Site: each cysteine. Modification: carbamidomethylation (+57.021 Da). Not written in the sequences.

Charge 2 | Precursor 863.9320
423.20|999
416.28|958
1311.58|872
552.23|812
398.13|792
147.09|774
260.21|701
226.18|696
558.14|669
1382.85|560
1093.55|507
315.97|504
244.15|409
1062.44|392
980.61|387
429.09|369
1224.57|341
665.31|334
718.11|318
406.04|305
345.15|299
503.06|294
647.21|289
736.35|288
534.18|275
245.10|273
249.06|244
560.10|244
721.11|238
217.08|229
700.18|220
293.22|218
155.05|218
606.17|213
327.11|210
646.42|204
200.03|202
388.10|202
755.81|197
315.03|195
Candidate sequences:
1) TDKASMLDEAIEYLK (0.99)
Calculated monoisotopic mass: 1725.8495 Da
Backbone bonds with an ion: 12 of 14
Residues whose order the peaks leave open: T1-D2, D8-E9
Matched peaks: {"y1": 147.09, "b2-NH3": 200.03, "b2": 217.08, "y2": 260.21, "b3-H2O": 327.11, "b3": 345.15, "a4": 388.10, "b4-H2O": 398.13, "b4": 416.28, "y3": 423.20, "b5": 503.06, "y4-H2O": 534.18, "y4": 552.23, "a6": 606.17, "y11-H2O²⁺ or y5-H2O": 647.21, "y5": 665.31, "y6": 736.35, "y13²⁺": 755.81, "y8": 980.61, "b10": 1062.44, "y9": 1093.55, "y10": 1224.57, "y11": 1311.58}

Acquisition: The sample was sourced from Arabidopsis thaliana. Sample details: material: inflorescence. Digestion protease: trypsin. MS2 spectra: HCD, acquired on Orbitrap Fusion. Fragment masses are of low resolution, good to about 0.5 m/z.